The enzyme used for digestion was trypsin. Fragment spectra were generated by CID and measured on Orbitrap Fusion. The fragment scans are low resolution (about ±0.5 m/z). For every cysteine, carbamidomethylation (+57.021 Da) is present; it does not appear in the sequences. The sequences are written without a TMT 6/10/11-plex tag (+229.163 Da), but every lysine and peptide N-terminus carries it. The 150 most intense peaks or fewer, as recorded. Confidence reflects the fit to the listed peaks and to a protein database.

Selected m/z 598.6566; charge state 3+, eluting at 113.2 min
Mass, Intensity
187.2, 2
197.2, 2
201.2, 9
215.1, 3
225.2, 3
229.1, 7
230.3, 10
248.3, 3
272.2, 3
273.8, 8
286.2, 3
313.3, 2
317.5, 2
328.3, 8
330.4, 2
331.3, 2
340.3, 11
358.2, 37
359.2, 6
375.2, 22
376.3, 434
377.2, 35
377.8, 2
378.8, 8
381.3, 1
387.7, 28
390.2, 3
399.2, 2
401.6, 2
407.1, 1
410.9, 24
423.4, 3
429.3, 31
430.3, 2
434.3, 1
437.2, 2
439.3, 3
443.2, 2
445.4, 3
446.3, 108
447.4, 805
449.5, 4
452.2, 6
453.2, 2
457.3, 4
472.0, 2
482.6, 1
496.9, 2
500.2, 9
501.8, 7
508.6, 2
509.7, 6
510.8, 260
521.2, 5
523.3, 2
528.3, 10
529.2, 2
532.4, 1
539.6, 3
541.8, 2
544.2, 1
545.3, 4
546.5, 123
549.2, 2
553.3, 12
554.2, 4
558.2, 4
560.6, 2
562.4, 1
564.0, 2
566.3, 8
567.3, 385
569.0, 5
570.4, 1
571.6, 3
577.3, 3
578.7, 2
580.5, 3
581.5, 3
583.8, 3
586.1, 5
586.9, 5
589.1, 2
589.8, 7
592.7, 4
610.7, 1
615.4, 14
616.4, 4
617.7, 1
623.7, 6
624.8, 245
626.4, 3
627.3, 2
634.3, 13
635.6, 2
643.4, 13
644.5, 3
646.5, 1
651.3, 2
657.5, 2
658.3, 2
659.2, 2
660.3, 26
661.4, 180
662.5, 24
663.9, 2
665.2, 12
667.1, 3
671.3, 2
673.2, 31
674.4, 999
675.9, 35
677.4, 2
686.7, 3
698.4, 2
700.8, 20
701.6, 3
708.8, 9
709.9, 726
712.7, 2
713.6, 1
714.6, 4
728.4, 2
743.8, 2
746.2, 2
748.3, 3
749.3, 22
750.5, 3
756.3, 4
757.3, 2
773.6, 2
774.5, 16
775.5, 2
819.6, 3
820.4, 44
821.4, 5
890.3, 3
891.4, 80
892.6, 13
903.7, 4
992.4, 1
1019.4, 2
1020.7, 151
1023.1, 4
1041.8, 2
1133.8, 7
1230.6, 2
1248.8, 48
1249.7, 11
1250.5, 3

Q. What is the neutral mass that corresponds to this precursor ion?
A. 1792.948 Da, from (m/z − 1.00728) × 3.

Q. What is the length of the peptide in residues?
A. The peptide is 12 residues long.

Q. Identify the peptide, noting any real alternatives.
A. CMLDAAEIDVAK (99%)

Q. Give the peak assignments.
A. 358.2 (y1-H2O), 359.2 (y1-H2O 13C), 375.2 (b4++), 376.3 (y1), 377.2 (y1 13C), 387.7 (y5++), 410.9 (b5++), 429.3 (y2-H2O), 430.3 (y2-H2O 13C), 446.3 (b6++), 447.4 (y2), 510.8 (b7++), 546.5 (y3), 567.3 (b8++), 624.8 (b9++), 661.4 (y4), 662.5 (y4 13C), 674.4 (b10++), 700.8 (b11-H2O++), 709.9 (b11++), 749.3 (b4), 750.5 (b4 13C), 820.4 (b5), 821.4 (b5 13C), 891.4 (b6), 892.6 (b6 13C), 1020.7 (b7), 1248.8 (b9), 1249.7 (b9 13C)